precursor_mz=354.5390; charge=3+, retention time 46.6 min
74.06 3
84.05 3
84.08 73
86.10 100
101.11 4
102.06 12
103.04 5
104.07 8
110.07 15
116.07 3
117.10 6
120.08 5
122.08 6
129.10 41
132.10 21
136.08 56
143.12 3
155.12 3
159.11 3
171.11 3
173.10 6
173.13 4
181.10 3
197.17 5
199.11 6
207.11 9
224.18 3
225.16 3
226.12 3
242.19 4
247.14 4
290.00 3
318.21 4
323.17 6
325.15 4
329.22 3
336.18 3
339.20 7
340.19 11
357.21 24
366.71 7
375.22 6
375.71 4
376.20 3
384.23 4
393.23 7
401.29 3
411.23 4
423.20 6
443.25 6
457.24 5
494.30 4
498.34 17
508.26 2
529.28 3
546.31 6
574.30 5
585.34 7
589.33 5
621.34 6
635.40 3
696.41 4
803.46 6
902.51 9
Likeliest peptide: KLDPNKAYI [99%]
Modified residues: none; Elemental formula: C49H80N12O14; Calculated monoisotopic mass: 1060.5917 Da; Precursor error: +3.3 ppm; Intensity explained: 54%; Precursor neutral mass: 1060.595 Da
What each peak is: 132.10 y1 | 494.30 y4 | 242.19 b2 | 357.21 b3 | 696.41 b6 | 384.23 b7++ | 224.18 b2-H2O | 225.16 b2-NH3 | 339.20 b3-H2O | 375.22 b7-H2O++ | 375.71 b7-NH3++ | 457.24 b8-NH3++ | 101.11 a1 | 329.22 a3 | 411.23 int. PNKA | 574.30 int. PNKAY | 84.08 immonium K-NH3 | 86.10 immonium L/I | 136.08 immonium Y

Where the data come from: This sample is of Homo sapiens origin. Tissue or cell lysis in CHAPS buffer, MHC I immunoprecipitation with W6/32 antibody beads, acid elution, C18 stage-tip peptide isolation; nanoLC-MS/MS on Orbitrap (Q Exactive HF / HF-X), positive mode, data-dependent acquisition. Experimental condition: extract: MHC class I immunoprecipitated peptides. Digestion: none; peptides measured without protease treatment.